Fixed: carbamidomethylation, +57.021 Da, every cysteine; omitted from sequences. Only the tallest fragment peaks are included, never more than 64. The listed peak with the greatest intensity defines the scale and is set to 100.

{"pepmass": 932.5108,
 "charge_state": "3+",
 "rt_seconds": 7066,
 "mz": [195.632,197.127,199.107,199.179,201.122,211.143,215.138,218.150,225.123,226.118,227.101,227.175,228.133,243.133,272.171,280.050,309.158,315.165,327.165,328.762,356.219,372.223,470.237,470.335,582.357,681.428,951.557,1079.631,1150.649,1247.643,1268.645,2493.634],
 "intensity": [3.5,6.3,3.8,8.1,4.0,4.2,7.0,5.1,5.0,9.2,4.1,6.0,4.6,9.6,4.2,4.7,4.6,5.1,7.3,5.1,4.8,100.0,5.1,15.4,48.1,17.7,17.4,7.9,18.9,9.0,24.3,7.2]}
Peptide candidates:
#1 YDKTPTQVSLNWLVAQGNVVPIPGAK: fairly high
PTMs: none; Chemical formula: C128H203N33O37; Theoretical neutral mass: 2794.5018 Da; Intensity explained: 71%; Observed mass: 2794.511 Da
Assigned peaks:
mz,ion
197.127,internal VP
199.107,internal TP
201.122,y2-NH3
211.143,internal PI
218.150,y2
226.118,internal PGA
228.133,internal QV
309.158,internal PTQ-H2O
315.165,internal QVS
327.165,internal PTQ
372.223,y4
582.357,y6
681.428,y7
951.557,y10
1079.631,y11
1150.649,y12
1247.643,b11

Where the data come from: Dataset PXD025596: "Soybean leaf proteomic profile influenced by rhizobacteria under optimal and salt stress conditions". Material from Glycine max was analysed. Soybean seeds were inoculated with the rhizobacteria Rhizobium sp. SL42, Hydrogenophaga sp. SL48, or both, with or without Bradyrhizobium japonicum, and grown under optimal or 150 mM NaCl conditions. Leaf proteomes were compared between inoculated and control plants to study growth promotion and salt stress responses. Digestion was done with trypsin. Measurements were performed with Q Exactive HF as the instrument.